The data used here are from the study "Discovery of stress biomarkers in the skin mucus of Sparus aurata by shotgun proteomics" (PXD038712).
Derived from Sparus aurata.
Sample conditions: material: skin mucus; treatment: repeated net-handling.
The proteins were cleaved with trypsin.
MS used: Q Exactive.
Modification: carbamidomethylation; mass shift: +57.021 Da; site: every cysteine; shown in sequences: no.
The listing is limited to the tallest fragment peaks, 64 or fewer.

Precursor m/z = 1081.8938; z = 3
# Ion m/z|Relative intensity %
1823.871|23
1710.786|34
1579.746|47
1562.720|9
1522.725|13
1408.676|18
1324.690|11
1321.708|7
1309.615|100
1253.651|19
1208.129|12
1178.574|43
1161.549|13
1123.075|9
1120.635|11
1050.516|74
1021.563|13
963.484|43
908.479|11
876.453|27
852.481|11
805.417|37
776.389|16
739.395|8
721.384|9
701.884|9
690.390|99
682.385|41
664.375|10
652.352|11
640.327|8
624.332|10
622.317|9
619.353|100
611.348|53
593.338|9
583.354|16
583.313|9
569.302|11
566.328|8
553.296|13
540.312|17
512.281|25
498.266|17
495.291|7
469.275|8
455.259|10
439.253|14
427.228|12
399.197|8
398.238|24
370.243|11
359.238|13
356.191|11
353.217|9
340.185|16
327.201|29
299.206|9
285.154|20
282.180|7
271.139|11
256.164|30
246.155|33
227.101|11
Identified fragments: 1309.615 [y12], 619.353 [y5], 690.390 [y6], 1050.516 [y10], 611.348 [b8], 1579.746 [y15], 1178.574 [y11], 963.484 [y9], 682.385 [b9], 805.417 [y7], 1710.786 [y16], 246.155 [y2], 256.164 [b3], 327.201 [b4], 876.453 [y8], 512.281 [b7], 398.238 [b5], 1823.871 [y17], 285.154 [internal AGGV], 1408.676 [y13], 583.354 [a8], 340.185 [internal PEL], 439.253 [internal PELV], 1161.549 [y11-NH3], 359.238 [y3], 1522.725 [y14], 1021.563 [b12], 553.296 [internal PELVN], 1120.635 [b13], 370.243 [a5], 908.479 [b11], 227.101 [internal PE], 271.139 [internal GNV], 455.259 [b6], 664.375 [b9-H2O], 1562.720 [y15-NH3], 593.338 [b8-H2O], 299.206 [a4], 640.327 [internal PELVNS], 1321.708 [b15]
Peptide call: AALAAGGVAPELVNSVIMGNVMQSSADAPYIAR
Est. probability: 0.90
Alternatives: none in contention
Modifications: none
Molecular formula: C140H231N39O45S2
Calculated mass: 3242.6428 Da
Precursor mass error: +5.2 ppm
Matched intensity: 81%
Cleavages seen: 26 of 32
Taxon: Sparus aurata
Observed mass: 3242.660 Da
Stretches of unproven order: A1-L3, P10-E11, N14-S15, P29-Y30, A32-R33